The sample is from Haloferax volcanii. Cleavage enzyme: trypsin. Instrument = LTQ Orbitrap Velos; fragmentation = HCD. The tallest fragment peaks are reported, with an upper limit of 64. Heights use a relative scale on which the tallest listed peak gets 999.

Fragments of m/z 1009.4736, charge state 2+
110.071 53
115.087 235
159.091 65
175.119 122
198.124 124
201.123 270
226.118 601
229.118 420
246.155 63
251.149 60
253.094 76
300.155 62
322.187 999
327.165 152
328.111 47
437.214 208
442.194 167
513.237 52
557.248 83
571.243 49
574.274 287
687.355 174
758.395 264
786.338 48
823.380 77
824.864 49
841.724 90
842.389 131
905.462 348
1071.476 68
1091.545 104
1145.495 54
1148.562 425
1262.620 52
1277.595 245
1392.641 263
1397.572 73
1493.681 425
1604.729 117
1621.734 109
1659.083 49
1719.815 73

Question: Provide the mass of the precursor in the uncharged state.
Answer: The calculation (m/z − 1.00728) × 2 returns 2016.933 Da.

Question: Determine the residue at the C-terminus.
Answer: Arginine, i.e. R.

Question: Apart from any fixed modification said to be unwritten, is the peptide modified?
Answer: None to report.

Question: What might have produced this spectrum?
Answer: VEAPQTDEGWFALHDFR 0.99

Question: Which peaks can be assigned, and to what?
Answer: 110.071 (imm H) | 159.091 (imm W) | 175.119 (y1) | 198.124 (int(PQ-28)) | 201.123 (a2) | 226.118 (int(PQ)) | 229.118 (b2) | 251.149 (int(LH)) | 253.094 (int(HD)) | 300.155 (b3) | 322.187 (y2) | 327.165 (int(PQT)) | 437.214 (y3) | 442.194 (int(PQTD)) | 557.248 (y4-17) | 574.274 (y4) | 687.355 (y5) | 758.395 (y6) | 905.462 (y7) | 1091.545 (y8) | 1148.562 (y9) | 1277.595 (y10) | 1392.641 (y11) | 1493.681 (y12) | 1604.729 (y13-17) | 1621.734 (y13)

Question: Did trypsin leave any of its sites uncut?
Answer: Zero.

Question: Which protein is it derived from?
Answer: Heme-binding protein (FQA18_01475, A0A558GF54), residues 2 to 18; it is shared, with other genes numbering 2.